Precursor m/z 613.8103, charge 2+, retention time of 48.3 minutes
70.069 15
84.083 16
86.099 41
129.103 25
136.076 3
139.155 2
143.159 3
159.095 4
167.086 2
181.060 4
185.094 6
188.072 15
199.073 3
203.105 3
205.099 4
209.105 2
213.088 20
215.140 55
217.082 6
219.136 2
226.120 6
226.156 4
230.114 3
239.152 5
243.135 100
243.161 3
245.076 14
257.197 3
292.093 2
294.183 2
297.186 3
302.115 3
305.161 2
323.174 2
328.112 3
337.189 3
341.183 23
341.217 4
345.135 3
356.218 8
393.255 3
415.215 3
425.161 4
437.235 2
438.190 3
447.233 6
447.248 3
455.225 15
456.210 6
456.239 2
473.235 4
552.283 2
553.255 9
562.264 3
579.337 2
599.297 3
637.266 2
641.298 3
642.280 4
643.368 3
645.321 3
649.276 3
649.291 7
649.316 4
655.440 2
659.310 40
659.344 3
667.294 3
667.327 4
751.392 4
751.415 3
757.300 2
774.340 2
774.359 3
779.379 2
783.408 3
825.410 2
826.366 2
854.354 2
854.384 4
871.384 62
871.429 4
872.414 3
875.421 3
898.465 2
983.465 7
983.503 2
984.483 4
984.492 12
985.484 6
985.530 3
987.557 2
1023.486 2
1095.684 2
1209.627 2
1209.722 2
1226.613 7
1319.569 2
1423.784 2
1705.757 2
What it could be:
1. LEIPDPDKNW (prob. 0.99)
Elemental formula: C56H83N13O18 | Calculated mass: 1225.5979 Da | Backbone bonds with an ion: 7 of 9 | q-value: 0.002 | Order not shown by the fragments: L1-E2, K8-N9
Labelled peaks: 205.099 -> y1 | 447.233 -> y3 | 562.264 -> y4 | 659.310 -> y5 | 774.340 -> y6 | 871.384 -> y7 | 984.483 -> y8 | 243.135 -> b2 | 356.218 -> b3 | 302.115 -> y2-NH3 | 641.298 -> y5-H2O | 642.280 -> y5-NH3 | 854.354 -> y7-NH3 | 215.140 -> a2 | 1226.613 -> precursor | 185.094 -> internal PD-CO | 213.088 -> internal PD | 328.112 -> internal DPD | 341.183 -> internal PDK | 455.225 -> internal PDKN | 456.210 -> internal DPDK | 86.099 -> immonium L/I

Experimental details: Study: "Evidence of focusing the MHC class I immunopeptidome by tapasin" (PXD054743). The sample was prepared from Homo sapiens. Which protease was used? None; the peptides were measured undigested. Spectra were acquired on TripleTOF 5600.